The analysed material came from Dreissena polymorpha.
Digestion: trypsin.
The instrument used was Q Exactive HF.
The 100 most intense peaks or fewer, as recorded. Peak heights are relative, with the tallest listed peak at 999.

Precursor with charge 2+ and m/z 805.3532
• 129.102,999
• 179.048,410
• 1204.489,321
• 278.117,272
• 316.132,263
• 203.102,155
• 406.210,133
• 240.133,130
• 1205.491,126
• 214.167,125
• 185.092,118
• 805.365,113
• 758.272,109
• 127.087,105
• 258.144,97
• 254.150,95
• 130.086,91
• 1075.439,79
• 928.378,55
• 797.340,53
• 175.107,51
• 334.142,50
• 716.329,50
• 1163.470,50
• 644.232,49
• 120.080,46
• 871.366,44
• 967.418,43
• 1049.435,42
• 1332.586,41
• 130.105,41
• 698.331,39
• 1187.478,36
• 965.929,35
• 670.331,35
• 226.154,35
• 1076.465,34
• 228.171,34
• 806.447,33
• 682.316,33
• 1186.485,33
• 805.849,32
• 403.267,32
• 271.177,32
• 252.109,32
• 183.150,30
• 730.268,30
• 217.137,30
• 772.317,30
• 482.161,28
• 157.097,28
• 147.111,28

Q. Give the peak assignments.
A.
120.080,Imm-F
175.107,a2
179.048,y1
185.092,b2-H2O
203.102,b2
228.171,int(KV)
252.109,int(NH)
258.144,int(Q[+0.9840]K)
278.117,y2
316.132,b3-H2O
334.142,b3
406.210,y3
482.161,int(NHDD)
670.331,a6
682.316,y5
698.331,b6
716.329,b12^2
797.340,y6
928.378,b8
1049.435,y8
1075.439,b9
1163.470,y9
1186.485,b10-H2O
1187.478,b10-NH3
1204.489,b10
1205.491,b10 isotope
1332.586,b11

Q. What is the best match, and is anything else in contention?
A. TTMINHDDFQ[+0.9840]KVC[+57.0215], probability 99%

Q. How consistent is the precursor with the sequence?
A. The theoretical value, m/z 805.3529, yields a relative error of +0.4 ppm.

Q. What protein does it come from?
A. Uncharacterized protein (DPMN_002032, A0A9D4RTL1), residues 161 to 173.

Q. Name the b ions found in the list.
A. b2, b3, b6, b8, b9, b10, b11 and b12.

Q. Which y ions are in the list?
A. y1, y2, y3, y5, y6, y8 and y9.